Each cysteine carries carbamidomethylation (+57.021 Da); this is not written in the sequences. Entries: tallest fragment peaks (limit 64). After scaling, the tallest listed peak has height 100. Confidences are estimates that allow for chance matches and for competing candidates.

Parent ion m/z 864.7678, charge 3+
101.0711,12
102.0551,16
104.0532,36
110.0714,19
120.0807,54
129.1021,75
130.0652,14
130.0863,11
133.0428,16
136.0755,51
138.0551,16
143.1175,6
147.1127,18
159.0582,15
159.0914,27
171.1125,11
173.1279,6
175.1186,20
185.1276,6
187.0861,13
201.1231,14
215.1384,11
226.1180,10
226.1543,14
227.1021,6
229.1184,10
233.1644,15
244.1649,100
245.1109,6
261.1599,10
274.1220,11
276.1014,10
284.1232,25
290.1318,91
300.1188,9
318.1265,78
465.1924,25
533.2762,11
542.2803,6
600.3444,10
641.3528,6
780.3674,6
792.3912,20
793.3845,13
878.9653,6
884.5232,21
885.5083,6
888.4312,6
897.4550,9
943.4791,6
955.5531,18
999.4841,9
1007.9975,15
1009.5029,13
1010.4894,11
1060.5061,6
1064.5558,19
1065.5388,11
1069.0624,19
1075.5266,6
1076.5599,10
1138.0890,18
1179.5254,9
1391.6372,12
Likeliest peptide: MWFLEESNETEKIAPTTELVPK
Probability: 0.90
Mods: none
Molecular formula: C117H182N26O38S
Theoretical neutral mass: 2591.2829 Da
Cleavages seen: 9 of 21
From protein: Intermembrane lipid transfer protein VPS13A (VPS13A, Q96RL7)
Protein positions: 1697-1718
Organism: Homo sapiens
Ion assignments:
mz,ion
102.06,imm. E
104.05,imm. M
120.08,imm. F
129.10,y1-H2O
130.09,y1-NH3
147.11,y1
159.09,imm. W
185.13,internal IA
226.15,y2-H2O
233.16,internal FL-CO
244.16,y2
261.16,internal FL
290.13,a2
300.12,b2-H2O
318.13,b2
465.19,b3
542.28,internal PTTEL
641.35,internal PTTELV
878.97,y16²⁺
884.52,y8
943.48,y17²⁺
955.55,y9
999.48,y18-NH3²⁺
1008.00,y18²⁺
1064.56,y19²⁺
1138.09,y20²⁺

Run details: The sample is from Homo sapiens. Conditions of this sample: material: ejaculated spermatozoa. enzyme=trypsin. Fragmentation | HCD.